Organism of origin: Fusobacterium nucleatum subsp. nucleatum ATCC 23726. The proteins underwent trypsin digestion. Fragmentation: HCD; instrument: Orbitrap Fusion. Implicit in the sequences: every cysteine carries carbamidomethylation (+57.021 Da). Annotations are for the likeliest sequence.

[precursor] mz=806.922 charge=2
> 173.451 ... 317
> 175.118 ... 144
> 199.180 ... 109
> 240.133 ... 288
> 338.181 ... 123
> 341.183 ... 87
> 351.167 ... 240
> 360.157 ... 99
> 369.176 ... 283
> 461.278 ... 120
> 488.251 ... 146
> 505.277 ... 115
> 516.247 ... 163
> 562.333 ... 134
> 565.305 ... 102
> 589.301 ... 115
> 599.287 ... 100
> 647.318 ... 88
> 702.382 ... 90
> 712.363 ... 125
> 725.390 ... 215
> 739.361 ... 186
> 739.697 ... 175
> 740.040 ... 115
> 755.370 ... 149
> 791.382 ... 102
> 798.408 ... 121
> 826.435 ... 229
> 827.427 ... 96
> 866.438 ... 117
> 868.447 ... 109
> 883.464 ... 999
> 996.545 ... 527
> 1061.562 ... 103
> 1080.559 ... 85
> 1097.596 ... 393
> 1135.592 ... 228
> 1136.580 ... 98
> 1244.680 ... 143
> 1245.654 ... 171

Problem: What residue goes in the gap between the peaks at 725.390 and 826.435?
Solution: The separation is 101.045, consistent with threonine (T) at residue mass 101.048.

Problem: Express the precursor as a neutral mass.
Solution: Neutral mass = 2 × (m/z − 1.00728) = 1611.829 Da.

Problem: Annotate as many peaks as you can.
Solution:
461.278  y4
562.333  y5 +T
725.390  y6 +Y
826.435  y7 +T
883.464  y8 +G
996.545  y9 +L
1097.596  y10 +T
1244.680  y11 +F
240.133  b2 +[Gln->pyro-Glu]-QK
369.176  b3 +E
516.247  b4 +F
866.438  y8-NH3
1080.559  y10-NH3
351.167  b3-H2O
599.287  b5-H2O
712.363  b6-H2O
341.183  a3
488.251  a4
798.408  precursor-NH3 2+

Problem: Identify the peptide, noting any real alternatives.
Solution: [Gln->pyro-Glu]-QKEFTLGTYTGTRK - 0.99

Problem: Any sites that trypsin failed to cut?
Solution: 2 missed, following K2 and R13.